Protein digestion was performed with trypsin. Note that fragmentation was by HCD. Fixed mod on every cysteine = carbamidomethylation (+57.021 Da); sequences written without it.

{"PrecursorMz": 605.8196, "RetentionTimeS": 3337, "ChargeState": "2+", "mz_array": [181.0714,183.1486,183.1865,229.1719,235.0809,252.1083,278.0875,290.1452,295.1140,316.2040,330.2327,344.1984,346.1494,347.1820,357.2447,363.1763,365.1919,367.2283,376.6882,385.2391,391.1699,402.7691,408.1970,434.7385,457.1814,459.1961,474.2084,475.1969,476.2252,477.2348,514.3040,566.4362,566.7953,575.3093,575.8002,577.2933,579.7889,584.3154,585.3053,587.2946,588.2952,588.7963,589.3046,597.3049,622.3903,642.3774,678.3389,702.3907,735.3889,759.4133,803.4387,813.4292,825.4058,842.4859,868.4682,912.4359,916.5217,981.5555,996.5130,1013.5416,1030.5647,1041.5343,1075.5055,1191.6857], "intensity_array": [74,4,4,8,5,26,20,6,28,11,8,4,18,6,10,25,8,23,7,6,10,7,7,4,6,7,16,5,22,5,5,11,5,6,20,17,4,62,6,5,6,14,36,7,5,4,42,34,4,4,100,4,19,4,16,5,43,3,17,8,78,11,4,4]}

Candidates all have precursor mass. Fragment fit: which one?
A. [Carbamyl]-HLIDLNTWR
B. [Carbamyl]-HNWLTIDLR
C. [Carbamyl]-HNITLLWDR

Candidate C, [Carbamyl]-HNITLLWDR. Totals of matched b and y ions: 2 for A, 4 for B and 10 for C.

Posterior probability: 99%
Fragment matches:
b_1+: 181.07
b_2-NH3+: 278.09
y_2+: 290.15
b_2+: 295.11
b_3-NH3+: 391.17
b_3+: 408.20
y_3-NH3+: 459.20
y_3+: 476.23
int TLLW: 514.30
y_4+: 589.30
precursor-NH3++: 597.30
y_5+: 702.39
y_6+: 803.44
y_7+: 916.52
y_8-NH3+: 1013.54
y_8+: 1030.56